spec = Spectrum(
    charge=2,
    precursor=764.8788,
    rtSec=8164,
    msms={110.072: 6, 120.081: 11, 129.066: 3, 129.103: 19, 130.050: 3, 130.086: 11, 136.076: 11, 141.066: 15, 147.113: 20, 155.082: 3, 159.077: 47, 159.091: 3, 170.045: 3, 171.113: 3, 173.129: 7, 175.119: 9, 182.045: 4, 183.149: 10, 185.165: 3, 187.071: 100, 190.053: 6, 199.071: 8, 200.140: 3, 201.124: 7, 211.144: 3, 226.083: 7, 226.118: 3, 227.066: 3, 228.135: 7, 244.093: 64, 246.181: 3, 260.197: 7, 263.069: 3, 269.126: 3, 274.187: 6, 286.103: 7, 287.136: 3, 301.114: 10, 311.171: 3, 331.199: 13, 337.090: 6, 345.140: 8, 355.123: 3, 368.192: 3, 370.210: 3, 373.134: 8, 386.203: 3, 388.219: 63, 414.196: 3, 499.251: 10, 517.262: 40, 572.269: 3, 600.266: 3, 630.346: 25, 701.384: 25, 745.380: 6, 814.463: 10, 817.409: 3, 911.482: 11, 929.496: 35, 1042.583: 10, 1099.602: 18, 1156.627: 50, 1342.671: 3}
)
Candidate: DAGEGGLDLAIEGPSK
Estimated probability: 0.99
Other candidates: none
Modifications: none
Chemical formula: C64H105N17O26
Monoisotopic mass: 1527.7417 Da
Precursor error: +0.9 ppm
Matched intensity: 78%
Bond coverage: 13 of 15
Protein: Filamin-B (FLNB, O75369)
Location: 1848-1863
Residues the ladder does not order: D1-A2, P14-S15
Ion assignments: int. AG = 129.066; y1-H2O = 129.103; y1-NH3 = 130.086; y1 = 147.113; int. GP = 155.082; a2 = 159.077; int. GL = 171.113; b2 = 187.071; b3-H2O = 226.083; int. GGL = 228.135; b3 = 244.093; int. GEGG = 301.114; y3 = 331.199; a4 = 345.140; b4-H2O = 355.123; y4-H2O = 370.210; b4 = 373.134; y4 = 388.219; y5-H2O = 499.251; y5 = 517.262; a7 = 572.269; b7 = 600.266; y6 = 630.346; y7 = 701.384; y8 = 814.463; y9-H2O = 911.482; y9 = 929.496; y10 = 1042.583; y11 = 1099.602; y12 = 1156.627; y14 = 1342.671

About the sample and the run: Organism(s): Homo sapiens. The sample: material: cell line; strain: JHOS2. Spectra were acquired by HCD fragmentation.